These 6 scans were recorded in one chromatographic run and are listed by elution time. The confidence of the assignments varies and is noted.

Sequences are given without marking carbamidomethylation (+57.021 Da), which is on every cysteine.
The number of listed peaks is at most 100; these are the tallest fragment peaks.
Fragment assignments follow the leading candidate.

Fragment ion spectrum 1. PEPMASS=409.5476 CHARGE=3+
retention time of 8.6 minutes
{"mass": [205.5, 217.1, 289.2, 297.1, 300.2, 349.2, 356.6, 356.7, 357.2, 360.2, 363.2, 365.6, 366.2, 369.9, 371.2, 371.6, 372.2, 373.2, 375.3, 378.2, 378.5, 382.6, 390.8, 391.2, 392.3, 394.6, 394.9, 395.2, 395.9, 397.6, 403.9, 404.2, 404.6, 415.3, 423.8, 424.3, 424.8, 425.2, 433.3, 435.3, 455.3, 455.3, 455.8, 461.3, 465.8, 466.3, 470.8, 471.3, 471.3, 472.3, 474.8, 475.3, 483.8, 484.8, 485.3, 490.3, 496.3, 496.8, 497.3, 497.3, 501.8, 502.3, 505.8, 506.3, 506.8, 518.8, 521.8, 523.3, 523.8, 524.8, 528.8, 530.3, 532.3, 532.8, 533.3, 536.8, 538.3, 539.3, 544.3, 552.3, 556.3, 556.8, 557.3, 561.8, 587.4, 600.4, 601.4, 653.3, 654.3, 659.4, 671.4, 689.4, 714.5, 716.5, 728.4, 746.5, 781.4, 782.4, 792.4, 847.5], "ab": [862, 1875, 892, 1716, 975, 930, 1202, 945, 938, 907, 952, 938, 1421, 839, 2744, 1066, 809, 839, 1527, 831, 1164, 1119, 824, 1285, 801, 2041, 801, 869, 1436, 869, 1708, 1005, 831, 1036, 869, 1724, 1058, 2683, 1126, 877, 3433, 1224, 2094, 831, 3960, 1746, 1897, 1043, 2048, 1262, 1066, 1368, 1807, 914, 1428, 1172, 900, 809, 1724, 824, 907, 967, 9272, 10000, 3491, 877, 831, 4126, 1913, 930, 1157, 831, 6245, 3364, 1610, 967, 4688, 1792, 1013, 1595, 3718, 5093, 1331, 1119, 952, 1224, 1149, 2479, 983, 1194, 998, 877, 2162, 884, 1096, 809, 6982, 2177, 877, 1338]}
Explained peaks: 297.1 -> y(2) | 425.2 -> y(3) | 538.3 -> y(4) | 653.3 -> y(5) | 781.4 -> y(6) | 391.2 -> y(6)^2 | 455.3 -> y(7)^2 | 505.8 -> y(8)^2 | 556.3 -> y(9)^2 | 217.1 -> b(2) | 689.4 -> b(6) | 465.8 -> b(8)^2 | 523.3 -> b(9)^2 | 300.2 -> b(3)-18 | 539.3 -> y(4) M+1 | 654.3 -> y(5) M+1 | 782.4 -> y(6) M+1
Rank 1: DTTKKDLKDY
Est. probability: 99%
PTMs: none; Molecular formula: C53H87N13O20; Cleavages seen: 9 of 9; Stretches of unproven order: none

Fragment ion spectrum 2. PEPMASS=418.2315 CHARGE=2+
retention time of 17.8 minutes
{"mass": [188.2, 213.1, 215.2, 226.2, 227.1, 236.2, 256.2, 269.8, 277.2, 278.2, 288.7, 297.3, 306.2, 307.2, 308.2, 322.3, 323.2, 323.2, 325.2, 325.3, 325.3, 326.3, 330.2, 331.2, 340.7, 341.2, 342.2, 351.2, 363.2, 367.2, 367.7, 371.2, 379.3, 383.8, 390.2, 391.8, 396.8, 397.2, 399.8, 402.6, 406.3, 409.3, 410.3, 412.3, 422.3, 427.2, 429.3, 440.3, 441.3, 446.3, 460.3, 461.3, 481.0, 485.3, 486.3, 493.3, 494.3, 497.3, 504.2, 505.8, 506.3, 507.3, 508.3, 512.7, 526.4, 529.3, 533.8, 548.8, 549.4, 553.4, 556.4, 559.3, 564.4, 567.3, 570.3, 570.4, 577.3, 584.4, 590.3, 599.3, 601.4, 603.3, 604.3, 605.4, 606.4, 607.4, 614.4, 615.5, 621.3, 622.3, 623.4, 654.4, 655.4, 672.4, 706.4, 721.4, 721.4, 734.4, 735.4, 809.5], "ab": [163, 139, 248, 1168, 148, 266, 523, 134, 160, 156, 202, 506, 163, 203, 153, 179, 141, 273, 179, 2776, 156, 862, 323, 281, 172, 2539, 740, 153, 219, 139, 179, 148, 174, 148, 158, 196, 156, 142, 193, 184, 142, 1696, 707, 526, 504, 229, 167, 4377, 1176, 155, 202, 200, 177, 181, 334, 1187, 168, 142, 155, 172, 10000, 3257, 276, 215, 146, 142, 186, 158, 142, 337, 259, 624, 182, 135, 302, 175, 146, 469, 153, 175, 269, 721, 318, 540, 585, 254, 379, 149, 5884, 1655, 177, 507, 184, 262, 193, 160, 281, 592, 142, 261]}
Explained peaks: 506.3 -> y(4) | 621.3 -> y(5) | 734.4 -> y(6) | 215.2 -> b(2) | 330.2 -> b(3) | 427.2 -> b(4) | 654.4 -> b(6) | 603.3 -> y(5)-18 | 507.3 -> y(4) M+1 | 622.3 -> y(5) M+1 | 655.4 -> b(6) M+1 | 735.4 -> y(6) M+1
Rank 1: TIDPKVY
Est. probability: 95%
PTMs: none; Molecular formula: C39H62N8O12; Cleavages seen: 5 of 6; Stretches of unproven order: K5-V6

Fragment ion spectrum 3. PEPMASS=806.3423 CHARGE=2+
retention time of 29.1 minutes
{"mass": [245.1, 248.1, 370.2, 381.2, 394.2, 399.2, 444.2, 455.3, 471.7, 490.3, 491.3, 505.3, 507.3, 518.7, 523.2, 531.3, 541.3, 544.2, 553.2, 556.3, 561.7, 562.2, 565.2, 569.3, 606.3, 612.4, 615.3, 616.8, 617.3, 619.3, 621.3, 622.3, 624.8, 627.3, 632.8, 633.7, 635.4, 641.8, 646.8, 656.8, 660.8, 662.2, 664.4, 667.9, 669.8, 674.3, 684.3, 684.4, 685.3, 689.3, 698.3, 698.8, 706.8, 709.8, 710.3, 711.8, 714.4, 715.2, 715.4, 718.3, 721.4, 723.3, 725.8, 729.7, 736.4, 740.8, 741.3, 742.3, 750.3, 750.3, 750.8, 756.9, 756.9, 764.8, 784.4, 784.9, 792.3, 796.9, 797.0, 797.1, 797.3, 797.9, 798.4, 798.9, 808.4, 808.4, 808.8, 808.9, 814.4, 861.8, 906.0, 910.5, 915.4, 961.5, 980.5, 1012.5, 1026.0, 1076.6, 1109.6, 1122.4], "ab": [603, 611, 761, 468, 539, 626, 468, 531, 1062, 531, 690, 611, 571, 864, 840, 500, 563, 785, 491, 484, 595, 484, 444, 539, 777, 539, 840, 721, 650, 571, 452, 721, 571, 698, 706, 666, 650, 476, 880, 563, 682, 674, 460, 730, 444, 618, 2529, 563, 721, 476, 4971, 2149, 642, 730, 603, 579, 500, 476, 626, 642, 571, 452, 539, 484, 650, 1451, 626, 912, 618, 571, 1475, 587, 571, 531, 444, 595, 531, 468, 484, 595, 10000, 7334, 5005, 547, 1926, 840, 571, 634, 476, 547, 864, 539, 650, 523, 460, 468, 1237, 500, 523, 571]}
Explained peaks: -
Rank 1: no reliable match

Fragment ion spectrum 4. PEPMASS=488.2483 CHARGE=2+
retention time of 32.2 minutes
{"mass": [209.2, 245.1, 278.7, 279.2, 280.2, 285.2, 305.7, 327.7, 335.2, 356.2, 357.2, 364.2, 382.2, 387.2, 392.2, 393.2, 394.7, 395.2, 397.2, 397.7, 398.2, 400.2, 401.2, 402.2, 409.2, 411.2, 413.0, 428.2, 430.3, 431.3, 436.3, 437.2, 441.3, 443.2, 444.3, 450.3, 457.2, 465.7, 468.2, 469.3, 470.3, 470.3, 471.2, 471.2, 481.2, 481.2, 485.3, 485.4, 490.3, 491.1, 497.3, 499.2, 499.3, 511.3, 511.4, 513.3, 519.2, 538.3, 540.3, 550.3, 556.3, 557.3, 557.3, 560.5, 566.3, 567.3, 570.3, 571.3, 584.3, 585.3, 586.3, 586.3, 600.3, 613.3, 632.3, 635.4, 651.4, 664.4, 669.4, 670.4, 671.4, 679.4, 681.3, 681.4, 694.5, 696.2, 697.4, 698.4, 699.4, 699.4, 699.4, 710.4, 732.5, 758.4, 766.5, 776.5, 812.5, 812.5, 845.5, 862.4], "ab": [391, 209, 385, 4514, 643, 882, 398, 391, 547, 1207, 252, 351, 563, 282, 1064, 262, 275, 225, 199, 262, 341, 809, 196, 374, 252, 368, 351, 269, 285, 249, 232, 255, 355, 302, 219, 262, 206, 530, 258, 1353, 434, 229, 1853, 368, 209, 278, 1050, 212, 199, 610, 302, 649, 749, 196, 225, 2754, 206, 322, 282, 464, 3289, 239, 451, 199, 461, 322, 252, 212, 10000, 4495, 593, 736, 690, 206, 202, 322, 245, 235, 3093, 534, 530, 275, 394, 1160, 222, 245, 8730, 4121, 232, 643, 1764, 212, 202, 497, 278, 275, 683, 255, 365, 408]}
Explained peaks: 279.2 -> y(2) | 392.2 -> y(3) | 600.3 -> y(5) | 862.4 -> y(7) | 513.3 -> b(4) | 584.3 -> b(5) | 697.4 -> b(6) | 566.3 -> b(5)-18 | 679.4 -> b(6)-18 | 485.3 -> a(4) | 393.2 -> y(3) M+1 | 585.3 -> b(5) M+1 | 698.4 -> b(6) M+1
Rank 1: LDFHALPY
Est. probability: 95%
PTMs: none; Molecular formula: C48H66N10O12; Cleavages seen: 5 of 7; Stretches of unproven order: D2-F3, P7-Y8

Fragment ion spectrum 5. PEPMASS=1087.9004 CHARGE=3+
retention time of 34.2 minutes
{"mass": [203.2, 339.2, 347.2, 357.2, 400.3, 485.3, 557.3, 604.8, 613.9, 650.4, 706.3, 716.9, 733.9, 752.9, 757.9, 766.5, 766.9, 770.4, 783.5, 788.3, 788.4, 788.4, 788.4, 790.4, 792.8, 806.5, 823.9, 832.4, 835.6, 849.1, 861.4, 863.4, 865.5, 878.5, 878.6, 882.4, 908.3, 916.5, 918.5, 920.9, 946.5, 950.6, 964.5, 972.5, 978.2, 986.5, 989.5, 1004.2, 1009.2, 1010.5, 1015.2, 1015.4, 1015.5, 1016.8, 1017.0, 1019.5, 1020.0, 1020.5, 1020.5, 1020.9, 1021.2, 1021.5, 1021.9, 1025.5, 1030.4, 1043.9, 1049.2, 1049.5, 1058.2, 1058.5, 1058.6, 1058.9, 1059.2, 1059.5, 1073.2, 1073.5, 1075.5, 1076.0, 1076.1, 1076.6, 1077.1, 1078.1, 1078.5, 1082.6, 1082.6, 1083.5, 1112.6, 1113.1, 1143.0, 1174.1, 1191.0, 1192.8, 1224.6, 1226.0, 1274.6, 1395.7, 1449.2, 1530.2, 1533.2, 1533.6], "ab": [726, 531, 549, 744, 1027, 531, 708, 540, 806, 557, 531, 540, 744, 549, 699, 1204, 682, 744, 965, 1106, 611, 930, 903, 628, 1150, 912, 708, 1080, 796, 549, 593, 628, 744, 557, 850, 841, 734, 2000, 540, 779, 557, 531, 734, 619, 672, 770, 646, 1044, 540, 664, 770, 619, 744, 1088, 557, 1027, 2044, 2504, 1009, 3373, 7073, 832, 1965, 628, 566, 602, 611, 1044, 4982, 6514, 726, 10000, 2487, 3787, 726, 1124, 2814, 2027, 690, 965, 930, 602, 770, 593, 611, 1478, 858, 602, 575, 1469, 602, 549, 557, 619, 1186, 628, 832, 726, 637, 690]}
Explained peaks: -
Rank 1: no confident match

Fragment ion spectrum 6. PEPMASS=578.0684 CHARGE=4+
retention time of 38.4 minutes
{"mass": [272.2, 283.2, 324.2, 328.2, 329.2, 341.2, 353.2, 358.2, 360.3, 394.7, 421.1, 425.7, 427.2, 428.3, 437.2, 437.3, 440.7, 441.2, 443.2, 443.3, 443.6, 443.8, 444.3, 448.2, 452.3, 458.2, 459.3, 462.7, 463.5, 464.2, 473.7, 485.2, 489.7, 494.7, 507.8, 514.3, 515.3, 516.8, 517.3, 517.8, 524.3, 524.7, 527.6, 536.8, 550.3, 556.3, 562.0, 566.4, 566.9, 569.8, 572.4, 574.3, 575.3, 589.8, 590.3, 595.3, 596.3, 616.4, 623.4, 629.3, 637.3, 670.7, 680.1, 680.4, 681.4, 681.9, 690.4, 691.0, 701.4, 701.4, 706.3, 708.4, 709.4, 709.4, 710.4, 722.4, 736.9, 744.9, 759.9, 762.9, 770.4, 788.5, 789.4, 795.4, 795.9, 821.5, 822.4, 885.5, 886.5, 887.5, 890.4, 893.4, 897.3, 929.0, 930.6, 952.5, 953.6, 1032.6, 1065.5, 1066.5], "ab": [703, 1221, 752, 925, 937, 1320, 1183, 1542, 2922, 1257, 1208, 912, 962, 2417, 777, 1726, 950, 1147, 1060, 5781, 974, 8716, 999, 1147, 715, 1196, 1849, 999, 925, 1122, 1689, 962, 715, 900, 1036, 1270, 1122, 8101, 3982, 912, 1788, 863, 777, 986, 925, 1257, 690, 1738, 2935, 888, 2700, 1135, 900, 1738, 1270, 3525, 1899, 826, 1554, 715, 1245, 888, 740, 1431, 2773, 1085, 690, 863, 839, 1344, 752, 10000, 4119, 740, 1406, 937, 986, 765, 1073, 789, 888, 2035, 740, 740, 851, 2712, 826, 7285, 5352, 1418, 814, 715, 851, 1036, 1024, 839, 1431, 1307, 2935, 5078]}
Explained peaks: 759.9 -> y(12)^2 | 788.5 -> y(13)^2 | 953.6 -> y(16)^2 | 324.2 -> b(6)^2 | 517.3 -> b(10)^2 | 566.9 -> b(11)^2 | 930.6 -> b(17)^2 | 629.3 -> b(6)-18 | 706.3 -> a(7)
Rank 1: MGKSNESGELVAIKRMKRKF
Est. probability: 90%
PTMs: none; Molecular formula: C99H173N31O28S2; Cleavages seen: 7 of 19; Stretches of unproven order: M1-S4, N5-E6, E9-L10, A12-K17, R18-F20

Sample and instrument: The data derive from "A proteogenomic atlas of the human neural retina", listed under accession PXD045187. The sample under study is from Homo sapiens. Sample details: material: neural retina; clinical group: healthy (no visual impairment). The digesting enzyme was chymotrypsin. The experiment used timsTOF Pro 2 as its mass spectrometer. The fragment scans are low resolution (about ±0.5 m/z).